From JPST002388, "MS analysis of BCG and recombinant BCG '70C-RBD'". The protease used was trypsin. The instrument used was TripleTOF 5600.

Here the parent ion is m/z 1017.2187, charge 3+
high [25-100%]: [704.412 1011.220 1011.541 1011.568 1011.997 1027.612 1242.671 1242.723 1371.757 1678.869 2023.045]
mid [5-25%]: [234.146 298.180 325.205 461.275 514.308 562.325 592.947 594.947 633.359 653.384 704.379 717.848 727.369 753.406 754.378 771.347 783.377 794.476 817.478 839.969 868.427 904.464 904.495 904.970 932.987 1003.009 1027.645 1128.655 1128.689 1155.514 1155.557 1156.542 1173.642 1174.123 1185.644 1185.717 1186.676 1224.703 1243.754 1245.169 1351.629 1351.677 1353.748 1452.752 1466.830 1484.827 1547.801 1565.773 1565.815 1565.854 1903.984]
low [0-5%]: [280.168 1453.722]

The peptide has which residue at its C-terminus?
It is lysine (K).

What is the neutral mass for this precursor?
Subtract 1.00728 from the m/z and multiply the result by 3: 3048.634 Da.

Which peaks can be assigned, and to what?
y2 +SK 234.146
y4 +NL 461.275
y5 +T 562.325
y6 +A 633.359
y8 +IA 817.478
y10 +PL 1027.612
y10^2+ 514.308
y11 +T 1128.655
y13 +GG 1242.723
y14 +E 1371.757
y15 +L 1484.827
b7 753.406
b8 +D 868.427
b10 +WT 1155.557
b12 +PV 1351.677
b14 +TL 1565.815
b15 +L 1678.869
b16^2+ +E 904.464
b17^2+ +G 932.987
b19 +GT 2023.045
b19^2+ 1011.997
b22^2+ +PLI 1173.642
y13-H2O 1224.703
y14-H2O 1353.748
y15-H2O 1466.830
b13-H2O^2+ 717.848
b14-H2O 1547.801
b18-H2O 1903.984
b19-H2O^2+ 1003.009
prec-H2O^3+ 1011.220
prec-NH3^3+ 1011.541
internal TPV-H2O 280.168
internal TPV 298.180
b16^2+ M+1 904.970

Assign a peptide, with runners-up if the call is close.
{"DRLPVGDDWTPVTLLEGGTPLIAATNLSK": "99%"}

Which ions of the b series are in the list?
b7, b8, b10, b12, b14, b15, b16, b17, b19 and b22.